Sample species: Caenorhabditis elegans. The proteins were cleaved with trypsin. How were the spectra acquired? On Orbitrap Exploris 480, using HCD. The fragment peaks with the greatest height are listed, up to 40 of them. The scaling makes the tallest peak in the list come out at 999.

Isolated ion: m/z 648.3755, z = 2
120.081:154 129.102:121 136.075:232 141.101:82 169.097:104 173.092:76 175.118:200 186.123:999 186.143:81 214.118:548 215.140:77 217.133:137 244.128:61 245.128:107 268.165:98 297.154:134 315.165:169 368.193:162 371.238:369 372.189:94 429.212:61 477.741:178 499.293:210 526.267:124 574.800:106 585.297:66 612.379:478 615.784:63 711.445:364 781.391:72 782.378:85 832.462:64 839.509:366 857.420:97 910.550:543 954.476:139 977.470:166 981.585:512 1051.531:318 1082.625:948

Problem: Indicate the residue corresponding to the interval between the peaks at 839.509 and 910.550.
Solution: The gap comes to 71.041. The residue that fits is alanine (A), residue mass 71.037.

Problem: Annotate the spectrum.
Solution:
int TA: 173.09
y1: 175.12
a2: 186.12
b2: 214.12
int TAA: 244.13
b3-H2O: 297.15
b3: 315.17
b4-H2O: 368.19
y3: 371.24
int TAAQ: 372.19
y4: 499.29
b6: 585.30
y5: 612.38
y6: 711.45
y7: 839.51
y8: 910.55
y9: 981.59
y10: 1082.63

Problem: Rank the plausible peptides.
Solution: {"NVTAAQVIQPVR": 0.99}

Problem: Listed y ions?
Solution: y1, y3, y4, y5, y6, y7, y8, y9 and y10.

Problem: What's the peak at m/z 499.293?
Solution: That's y4 at m/z 499.293, in other words the last 4 residues (QPVR), charge 1+.